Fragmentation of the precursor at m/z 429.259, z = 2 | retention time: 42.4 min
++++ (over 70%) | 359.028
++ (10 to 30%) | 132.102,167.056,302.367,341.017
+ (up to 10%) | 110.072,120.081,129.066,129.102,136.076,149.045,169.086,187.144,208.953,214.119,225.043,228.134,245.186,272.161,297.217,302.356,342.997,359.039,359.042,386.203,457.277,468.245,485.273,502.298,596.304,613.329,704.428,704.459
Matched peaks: 132.102 is y1 | 245.186 is y2 | 272.161 is b3 | 386.203 is b4 | 485.273 is b5 | 613.329 is b6 | 468.245 is b5-NH3 | 596.304 is b6-NH3 | 457.277 is a5
Proposed sequence: TGINVQLL
How sure: secure
Close rivals: -
Modified residues: none; Intensity explained: 16%; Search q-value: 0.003; Neutral mass: 856.503 Da; Cleavage: one end was not made by the enzyme; Residues the ladder does not order: T1-I3

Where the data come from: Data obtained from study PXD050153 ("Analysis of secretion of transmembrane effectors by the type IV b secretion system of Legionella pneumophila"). Material from Legionella pneumophila was analysed. Proteins were proteolysed with trypsin. Fragmentation was carried out by HCD, with Q Exactive as the instrument.